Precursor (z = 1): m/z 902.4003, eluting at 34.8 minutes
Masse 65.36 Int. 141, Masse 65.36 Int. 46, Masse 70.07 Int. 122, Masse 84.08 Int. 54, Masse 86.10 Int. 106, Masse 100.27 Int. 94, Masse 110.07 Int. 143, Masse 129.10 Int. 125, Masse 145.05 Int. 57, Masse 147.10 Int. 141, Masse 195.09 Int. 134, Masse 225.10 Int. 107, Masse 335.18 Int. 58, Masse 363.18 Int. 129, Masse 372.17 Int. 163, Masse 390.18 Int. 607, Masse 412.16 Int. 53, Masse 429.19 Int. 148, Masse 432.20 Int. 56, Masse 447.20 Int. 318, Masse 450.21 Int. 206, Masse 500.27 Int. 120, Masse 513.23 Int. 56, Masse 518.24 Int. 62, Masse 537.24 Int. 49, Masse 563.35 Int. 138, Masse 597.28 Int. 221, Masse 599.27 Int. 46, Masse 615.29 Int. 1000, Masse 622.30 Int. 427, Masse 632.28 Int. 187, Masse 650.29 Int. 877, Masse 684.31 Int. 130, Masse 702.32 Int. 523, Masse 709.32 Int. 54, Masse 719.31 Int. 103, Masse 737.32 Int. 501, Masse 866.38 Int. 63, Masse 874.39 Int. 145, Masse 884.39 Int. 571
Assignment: AESPAGHSF (99%)
PTMs: none | Formula: C39H55N11O14 | Monoisotopic mass: 901.3930 Da | Error: +0.0 ppm | Bonds covered: 7 of 8 | Taxon: Homo sapiens | Order not shown by the fragments: A1-E2
Fragment annotation:
Masse 65.36 Int. 141 [?], Masse 65.36 Int. 46 [?], Masse 70.07 Int. 122 [Imm-P], Masse 84.08 Int. 54 [?], Masse 86.10 Int. 106 [?], Masse 100.27 Int. 94 [?], Masse 110.07 Int. 143 [Imm-H], Masse 129.10 Int. 125 [?], Masse 145.05 Int. 57 [?], Masse 147.10 Int. 141 [?], Masse 195.09 Int. 134 [int(GH)], Masse 225.10 Int. 107 [int(HS)], Masse 335.18 Int. 58 [?], Masse 363.18 Int. 129 [int(PAGH)], Masse 372.17 Int. 163 [y3-H2O+], Masse 390.18 Int. 607 [y3+], Masse 412.16 Int. 53 [?], Masse 429.19 Int. 148 [y4-H2O+], Masse 432.20 Int. 56 [?], Masse 447.20 Int. 318 [y4+], Masse 450.21 Int. 206 [int(PAGHS)], Masse 500.27 Int. 120 [?], Masse 513.23 Int. 56 [b6+], Masse 518.24 Int. 62 [y5+], Masse 537.24 Int. 49 [?], Masse 563.35 Int. 138 [?], Masse 597.28 Int. 221 [y6-H2O+], Masse 599.27 Int. 46 [?], Masse 615.29 Int. 1000 [y6+], Masse 622.30 Int. 427 [a7+], Masse 632.28 Int. 187 [b7-H2O+], Masse 650.29 Int. 877 [b7+], Masse 684.31 Int. 130 [y7-H2O+], Masse 702.32 Int. 523 [y7+], Masse 709.32 Int. 54 [a8+], Masse 719.31 Int. 103 [b8-H2O+], Masse 737.32 Int. 501 [b8+], Masse 866.38 Int. 63 [?], Masse 874.39 Int. 145 [?], Masse 884.39 Int. 571 [precursor-H2O+]

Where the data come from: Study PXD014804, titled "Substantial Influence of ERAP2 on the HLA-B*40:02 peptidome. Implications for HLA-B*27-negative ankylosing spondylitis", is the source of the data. Species sampled: Homo sapiens. Recorded for this sample: strain: HMy2.C1R transfected with HLA-B*40:02; material: B lymphoblastoid cells; extract: HLA class I-bound peptides (W6/32 immunoaffinity, acid elution). A protease was not used on the sample before the peptides were measured. Data were collected with HCD fragmentation on Q Exactive.